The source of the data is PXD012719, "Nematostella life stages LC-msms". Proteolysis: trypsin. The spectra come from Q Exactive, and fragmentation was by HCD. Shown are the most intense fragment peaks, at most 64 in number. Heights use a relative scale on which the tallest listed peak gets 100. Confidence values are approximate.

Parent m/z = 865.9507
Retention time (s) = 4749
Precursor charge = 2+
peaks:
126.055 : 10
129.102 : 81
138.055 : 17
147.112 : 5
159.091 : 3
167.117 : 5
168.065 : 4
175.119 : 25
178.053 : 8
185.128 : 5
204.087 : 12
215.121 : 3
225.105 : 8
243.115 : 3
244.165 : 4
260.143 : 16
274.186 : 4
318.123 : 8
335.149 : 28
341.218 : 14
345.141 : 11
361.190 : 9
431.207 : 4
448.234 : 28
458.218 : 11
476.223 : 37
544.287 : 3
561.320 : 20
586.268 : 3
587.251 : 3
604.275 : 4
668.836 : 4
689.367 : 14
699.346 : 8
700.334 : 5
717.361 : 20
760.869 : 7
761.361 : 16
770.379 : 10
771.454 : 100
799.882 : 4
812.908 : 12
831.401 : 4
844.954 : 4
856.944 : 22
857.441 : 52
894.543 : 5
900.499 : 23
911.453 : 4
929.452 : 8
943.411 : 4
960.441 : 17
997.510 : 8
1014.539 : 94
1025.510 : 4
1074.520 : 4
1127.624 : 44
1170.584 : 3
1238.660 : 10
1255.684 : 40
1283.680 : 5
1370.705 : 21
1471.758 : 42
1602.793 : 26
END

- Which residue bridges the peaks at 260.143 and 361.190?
  Gap of 101.047 observed, consistent with residue mass 101.048 for threonine (T).

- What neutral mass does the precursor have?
  M = (m/z − 1.00728) × 2 = 1729.887 Da.

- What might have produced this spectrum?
  KMTDQINEPILLC[Carbamidomethyl]R
Est. probability: 0.99

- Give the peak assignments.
  y1 = 175.119, y2 = 335.149, y3 = 448.234, y4 = 561.320, y6 = 771.454, y7 = 900.499, y8 = 1014.539, y9 = 1127.624, y10 = 1255.684, y11 = 1370.705, y12 = 1471.758, y13 = 1602.793, b2 = 260.143, b3 = 361.190, b4 = 476.223, b5 = 604.275, b6 = 717.361, b7 = 831.401, b8 = 960.441, b10 = 1170.584, y2-NH3 = 318.123, y3-NH3 = 431.207, y4-NH3 = 544.287, y8-NH3 = 997.510, y10-NH3 = 1238.660, b2-NH3 = 243.115, b5-H2O = 586.268, b5-NH3 = 587.251, b6-H2O = 699.346, b6-NH3 = 700.334, b8-NH3 = 943.411, b13-NH3^2 = 770.379, a6 = 689.367, prec-H2O^2 = 856.944, prec-NH3^2 = 857.441, int TDQ = 345.141

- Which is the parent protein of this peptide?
  Asparagine--tRNA ligase, cytoplasmic (NEMVEDRAFT_v1g184858, A7S2H8), residues 442 to 455.